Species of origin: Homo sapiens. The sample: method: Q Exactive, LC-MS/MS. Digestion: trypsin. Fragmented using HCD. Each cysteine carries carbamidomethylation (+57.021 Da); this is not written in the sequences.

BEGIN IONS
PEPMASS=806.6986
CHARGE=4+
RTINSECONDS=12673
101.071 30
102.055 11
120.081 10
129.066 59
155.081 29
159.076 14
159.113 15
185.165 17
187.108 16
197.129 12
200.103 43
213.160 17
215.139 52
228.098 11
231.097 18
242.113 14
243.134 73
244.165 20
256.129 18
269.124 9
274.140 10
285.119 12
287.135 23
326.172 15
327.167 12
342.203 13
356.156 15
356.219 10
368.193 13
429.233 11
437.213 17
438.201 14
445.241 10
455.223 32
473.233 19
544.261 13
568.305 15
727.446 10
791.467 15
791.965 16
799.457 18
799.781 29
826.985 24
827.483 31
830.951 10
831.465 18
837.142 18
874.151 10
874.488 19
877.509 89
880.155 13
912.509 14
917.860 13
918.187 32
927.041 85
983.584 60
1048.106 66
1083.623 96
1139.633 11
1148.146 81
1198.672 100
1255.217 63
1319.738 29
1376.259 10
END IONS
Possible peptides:
- GAASSVLELTEAELVTAEAVRSVWQRILPK (confident, 99%)
Modifications: none
Elemental formula: C143H239N39O45
Bonds covered: 16 of 29
Protein: Cytosolic 10-formyltetrahydrofolate dehydrogenase (ALDH1L1, O75891)
Residues: 308-337
Organism: Homo sapiens
Residues whose order the peaks leave open: G1-A2, S5-V6, E18-L28, P29-K30
Peak assignments:
y2	244.165
y13++	791.467
y14++	826.985
y15++	877.509
y16++	927.041
y17++	983.584
y18++	1048.106
y19++	1083.623
y20++	1148.146
y21++	1198.672
y21+++	799.457
y22++	1255.217
y22+++	837.142
y23++	1319.738
y23+++	880.155
y24+++	917.860
b2	129.066
b3	200.103
b4	287.135
b6	473.233
y20-NH3++	1139.633
b4-H2O	269.124
b5-H2O	356.156
b6-H2O	455.223
b7-H2O	568.305
a2	101.071
a6	445.241
internal AS	159.076
internal SV-CO	159.113
internal VL-CO	185.165
internal SV	187.108
internal LT-H2O	197.129
internal VL	213.160
internal LT	215.139
internal TE	231.097
internal LE	243.134
internal SSV-H2O	256.129
internal SSV	274.140
internal VLE	342.203
internal LEL	356.219
internal SVLE	429.233
imm(E)	102.055
y13++ 13C	791.965
y14++ 13C	827.483
y24+++ 13C	918.187